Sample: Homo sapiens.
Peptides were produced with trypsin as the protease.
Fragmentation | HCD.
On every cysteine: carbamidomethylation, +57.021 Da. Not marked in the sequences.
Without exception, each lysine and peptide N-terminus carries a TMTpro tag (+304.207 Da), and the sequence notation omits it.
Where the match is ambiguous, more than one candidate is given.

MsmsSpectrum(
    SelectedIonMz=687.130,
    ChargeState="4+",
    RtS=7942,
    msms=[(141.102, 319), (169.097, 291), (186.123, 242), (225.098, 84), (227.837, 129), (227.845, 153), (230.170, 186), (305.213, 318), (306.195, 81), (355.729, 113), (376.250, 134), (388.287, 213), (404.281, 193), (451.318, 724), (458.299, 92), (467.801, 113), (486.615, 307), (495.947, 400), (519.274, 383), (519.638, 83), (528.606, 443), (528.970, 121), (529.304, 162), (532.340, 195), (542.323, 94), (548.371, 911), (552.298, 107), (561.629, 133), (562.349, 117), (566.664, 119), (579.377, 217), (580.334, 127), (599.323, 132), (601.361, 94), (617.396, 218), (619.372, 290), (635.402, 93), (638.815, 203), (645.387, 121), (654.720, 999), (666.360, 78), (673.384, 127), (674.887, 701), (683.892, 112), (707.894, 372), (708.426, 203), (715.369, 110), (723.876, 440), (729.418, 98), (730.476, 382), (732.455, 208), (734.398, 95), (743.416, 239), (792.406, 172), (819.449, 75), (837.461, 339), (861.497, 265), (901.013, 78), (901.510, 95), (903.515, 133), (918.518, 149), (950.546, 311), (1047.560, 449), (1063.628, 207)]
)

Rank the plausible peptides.
KQS(ph)LGEDHVILEEQK, high

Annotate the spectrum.
- y1, 451.318
- b7-H3PO4 2+, 674.887
- b8 3+, 528.606
- b7 2+, 723.876
- y9 2+, 707.894
- y4, 837.461
- whole tag, 305.213
- y5, 950.546
- b8-H3PO4 2+, 743.416
- y2, 579.377
- y6, 1063.628
- y3, 708.426
- b8 2+, 792.406
- b9 3+, 561.629
- b10 3+, 599.323
- y2-NH3, 562.349
- b3-H3PO4 2+, 467.801
- b7-NH3 2+, 715.369
- b6 2+, 666.360
- y4-H2O, 819.449

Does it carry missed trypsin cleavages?
1 missed, following K1.

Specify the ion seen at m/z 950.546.
m/z 950.546 is identified as y5, representing the last 5 residues (LEEQK), charge 1+.